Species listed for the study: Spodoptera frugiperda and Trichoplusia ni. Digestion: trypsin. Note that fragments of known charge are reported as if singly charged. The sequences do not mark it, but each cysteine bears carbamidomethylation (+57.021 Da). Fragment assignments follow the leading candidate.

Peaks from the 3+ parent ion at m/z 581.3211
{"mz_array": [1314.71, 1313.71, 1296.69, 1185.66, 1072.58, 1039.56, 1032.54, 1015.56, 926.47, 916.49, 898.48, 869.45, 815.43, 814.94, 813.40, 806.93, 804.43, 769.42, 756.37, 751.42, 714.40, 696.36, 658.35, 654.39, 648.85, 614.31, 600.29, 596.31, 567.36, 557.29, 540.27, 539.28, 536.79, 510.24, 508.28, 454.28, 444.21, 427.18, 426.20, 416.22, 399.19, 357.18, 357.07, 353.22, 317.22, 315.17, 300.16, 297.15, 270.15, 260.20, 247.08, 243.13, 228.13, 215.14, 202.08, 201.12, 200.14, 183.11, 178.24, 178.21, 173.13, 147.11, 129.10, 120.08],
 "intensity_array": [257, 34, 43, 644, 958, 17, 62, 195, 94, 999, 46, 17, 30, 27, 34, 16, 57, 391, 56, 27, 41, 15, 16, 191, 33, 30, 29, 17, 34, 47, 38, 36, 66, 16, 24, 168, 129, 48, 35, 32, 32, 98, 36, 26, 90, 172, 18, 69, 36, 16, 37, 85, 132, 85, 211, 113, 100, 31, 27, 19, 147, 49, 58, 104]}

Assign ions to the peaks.
120.08 is imm F, 129.10 is y1-H2O+, 147.11 is y1+, 173.13 is a2+, 183.11 is b2-H2O+, 200.14 is int NL-CO, 201.12 is b2+, 202.08 is int SN, 215.14 is int LE-CO, 228.13 is int NL, 243.13 is int LE, 260.20 is y2+, 297.15 is b3-H2O+, 300.16 is int ELG, 315.17 is b3+, 317.22 is y3+, 357.18 is int NLE, 444.21 is int SNLE, 454.28 is y4+, 508.28 is y9++, 536.79 is y10++, 539.28 is b5-H2O+, 540.27 is b5-NH3+, 557.29 is b5+, 567.36 is y5+, 648.85 is y12-H2O++, 654.39 is y6+, 714.40 is y13++, 769.42 is y7+, 814.94 is y15++, 898.48 is y8-H2O+, 916.49 is y8+, 1015.56 is y9+, 1072.58 is y10+, 1185.66 is y11+, 1296.69 is y12-H2O+, 1314.71 is y12+

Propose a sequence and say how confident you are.
ISNLELGVFDSLHGLK, 0.99

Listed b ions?
b2, b3 and b5.